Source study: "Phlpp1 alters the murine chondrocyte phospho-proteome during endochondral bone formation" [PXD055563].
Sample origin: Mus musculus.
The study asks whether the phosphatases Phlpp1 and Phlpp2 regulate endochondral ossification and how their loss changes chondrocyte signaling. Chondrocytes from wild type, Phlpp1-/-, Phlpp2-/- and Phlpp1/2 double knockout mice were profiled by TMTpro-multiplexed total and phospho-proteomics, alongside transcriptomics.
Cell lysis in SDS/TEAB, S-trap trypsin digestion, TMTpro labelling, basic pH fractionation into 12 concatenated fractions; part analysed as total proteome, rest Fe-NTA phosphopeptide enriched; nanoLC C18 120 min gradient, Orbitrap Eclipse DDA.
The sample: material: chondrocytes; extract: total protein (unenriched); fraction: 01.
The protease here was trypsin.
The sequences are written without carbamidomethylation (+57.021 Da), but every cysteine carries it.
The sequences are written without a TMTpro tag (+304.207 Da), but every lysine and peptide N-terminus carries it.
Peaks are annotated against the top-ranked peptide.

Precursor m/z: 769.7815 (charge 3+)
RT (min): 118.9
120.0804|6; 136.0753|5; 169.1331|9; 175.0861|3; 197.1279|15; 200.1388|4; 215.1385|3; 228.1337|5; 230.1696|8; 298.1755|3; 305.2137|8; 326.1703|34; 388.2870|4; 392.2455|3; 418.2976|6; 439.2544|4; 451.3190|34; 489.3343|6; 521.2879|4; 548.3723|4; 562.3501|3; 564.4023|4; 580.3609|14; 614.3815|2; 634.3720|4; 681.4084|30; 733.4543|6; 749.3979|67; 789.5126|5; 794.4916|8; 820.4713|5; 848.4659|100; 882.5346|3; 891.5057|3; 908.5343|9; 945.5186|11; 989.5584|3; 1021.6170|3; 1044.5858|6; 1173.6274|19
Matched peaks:
- 451.3190: y1+
- 580.3609: y2+
- 681.4084: y3+
- 794.4916: y4+
- 908.5343: y5+
- 1021.6170: y6+
- 392.2455: b1+
- 521.2879: b2+
- 634.3720: b3+
- 749.3979: b4+
- 848.4659: b5+
- 945.5186: b6+
- 1044.5858: b7+
- 1173.6274: b8+
- 562.3501: y2-H2O+
- 891.5057: y5-NH3+
- 820.4713: a5+
- 169.1331: int VP-CO
- 197.1279: int VP
- 200.1388: int LN-CO
- 215.1385: int IT
- 228.1337: int LN
- 326.1703: int PVE
- 439.2544: int PVEI
- 305.2137: tag ion
Candidates:
1. SELDVPVEILNITEK [99%]
Theoretical neutral mass: 2306.3230 Da
Explained intensity: 86%
Bonds covered: 14 of 14
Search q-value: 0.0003
Protein: Protein strawberry notch homolog 1 (Sbno1, Q689Z5)
Residues: 908-922
Taxon: Mus musculus
Measured neutral mass: 2306.323 Da